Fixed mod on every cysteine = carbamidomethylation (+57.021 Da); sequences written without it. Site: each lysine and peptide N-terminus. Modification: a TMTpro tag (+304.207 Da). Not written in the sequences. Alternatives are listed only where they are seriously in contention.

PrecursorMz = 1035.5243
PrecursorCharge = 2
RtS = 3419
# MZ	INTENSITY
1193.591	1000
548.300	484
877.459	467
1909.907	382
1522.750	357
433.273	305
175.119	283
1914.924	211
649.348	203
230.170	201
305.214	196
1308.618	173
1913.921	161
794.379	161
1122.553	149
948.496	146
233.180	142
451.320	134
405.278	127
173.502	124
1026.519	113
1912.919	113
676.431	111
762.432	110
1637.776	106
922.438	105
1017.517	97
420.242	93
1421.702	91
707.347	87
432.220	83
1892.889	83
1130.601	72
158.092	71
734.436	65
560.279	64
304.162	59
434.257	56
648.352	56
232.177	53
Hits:
1. QDTLDASLQSFQQER | near certain
PTMs: only the fixed ones
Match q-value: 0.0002
Observed mass: 2069.034 Da
Order not fixed by the main ion series: S7-L8
Annotation: 1193.591 -> y(10); 548.300 -> b(2); 877.459 -> b(5); 1522.750 -> y(13); 433.273 -> b(1); 175.119 -> y(1); 649.348 -> b(3); 305.214 -> tag ion; 1308.618 -> y(11); 794.379 -> y(6); 1122.553 -> y(9); 948.496 -> b(6); 405.278 -> a(1); 1026.519 -> p-H2O^2+; 762.432 -> b(4); 1637.776 -> y(14); 922.438 -> y(7); 1017.517 -> b(7)-H2O; 1421.702 -> y(12); 707.347 -> y(5); 432.220 -> y(3); 1130.601 -> b(8)-H2O; 158.092 -> y(1)-NH3; 734.436 -> a(4); 560.279 -> y(4); 304.162 -> y(2)

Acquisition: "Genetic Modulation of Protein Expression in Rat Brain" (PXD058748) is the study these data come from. Source species: Rattus norvegicus. Sample details: material: whole brain. Digestion protease: trypsin. Mass spectrometer Orbitrap Fusion, fragmentation HCD.